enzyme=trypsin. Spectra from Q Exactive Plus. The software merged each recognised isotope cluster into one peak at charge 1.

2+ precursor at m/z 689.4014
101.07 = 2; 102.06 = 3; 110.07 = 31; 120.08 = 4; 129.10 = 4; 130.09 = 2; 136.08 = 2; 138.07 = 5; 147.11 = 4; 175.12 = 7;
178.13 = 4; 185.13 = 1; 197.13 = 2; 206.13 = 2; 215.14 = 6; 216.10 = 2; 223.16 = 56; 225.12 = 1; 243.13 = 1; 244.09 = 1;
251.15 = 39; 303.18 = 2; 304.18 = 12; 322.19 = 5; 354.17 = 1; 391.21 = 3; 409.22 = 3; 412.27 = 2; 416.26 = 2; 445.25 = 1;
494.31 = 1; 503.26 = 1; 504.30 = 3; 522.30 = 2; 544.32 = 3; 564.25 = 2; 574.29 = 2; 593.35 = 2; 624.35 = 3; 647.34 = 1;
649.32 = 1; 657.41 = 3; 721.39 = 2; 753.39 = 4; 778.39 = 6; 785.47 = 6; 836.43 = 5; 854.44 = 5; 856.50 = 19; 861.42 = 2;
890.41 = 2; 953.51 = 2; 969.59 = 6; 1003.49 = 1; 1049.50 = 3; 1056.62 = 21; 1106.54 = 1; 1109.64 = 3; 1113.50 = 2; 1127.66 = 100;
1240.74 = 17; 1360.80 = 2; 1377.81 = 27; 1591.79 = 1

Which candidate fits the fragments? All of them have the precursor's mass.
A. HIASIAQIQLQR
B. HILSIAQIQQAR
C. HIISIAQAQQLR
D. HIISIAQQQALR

A
Count the b and y ions that match: 16 for A, 4 for B, 6 for C and 4 for D.

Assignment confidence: high
Fragment matches:
mz,ion
175.12,y1+
303.18,y2+
416.26,y3+
544.32,y4+
657.41,y5+
785.47,y6+
856.50,y7+
969.59,y8+
1056.62,y9+
1127.66,y10+
1240.74,y11+
251.15,b2+
322.19,b3+
409.22,b4+
522.30,b5+
593.35,b6+
1109.64,y10-H2O+
304.18,b3-H2O+
391.21,b4-H2O+
504.30,b5-H2O+
223.16,a2+
494.31,a5+
1377.81,prec+
185.13,int. IA
101.07,immonium Q
110.07,immonium H